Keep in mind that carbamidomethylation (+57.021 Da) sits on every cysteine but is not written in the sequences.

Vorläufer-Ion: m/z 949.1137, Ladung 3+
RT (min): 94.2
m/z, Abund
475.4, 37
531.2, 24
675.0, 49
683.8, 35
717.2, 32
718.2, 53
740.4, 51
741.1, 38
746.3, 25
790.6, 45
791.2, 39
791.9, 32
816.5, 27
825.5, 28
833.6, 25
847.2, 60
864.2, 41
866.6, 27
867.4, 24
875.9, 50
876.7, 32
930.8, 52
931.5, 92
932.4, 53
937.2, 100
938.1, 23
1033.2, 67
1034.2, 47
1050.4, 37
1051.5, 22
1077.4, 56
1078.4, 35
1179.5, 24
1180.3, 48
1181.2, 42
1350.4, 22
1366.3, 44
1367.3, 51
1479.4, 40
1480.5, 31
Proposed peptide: MADDDGLEWFSVITSTQPSFTELAGK
Reliability: probable, 90%
Chemical formula: C126H189N29O44S | Monoisotopic mass: 2844.3164 Da | Precursor mass error: +1.0 ppm | Share of listed intensity explained: 47%
Peak assignments:
1077.4,y10
683.8,y13(2+)
833.6,y16(2+)
718.2,b7
847.2,b8
1033.2,b9
1180.3,b10
1366.3,b12
1479.4,b13
790.6,b14(2+)
1350.4,b25(2+)
825.5,b15-H2O(2+)
875.9,b16-H2O(2+)
740.4,y14(2+) or b13(2+)
1034.2,b9 13C
1078.4,y10 13C
1181.2,b10 13C
1480.5,b13 13C

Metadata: Proteolytic enzyme: trypsin. Fragmentation = CID. The fragment scans are low resolution (about ±0.5 m/z).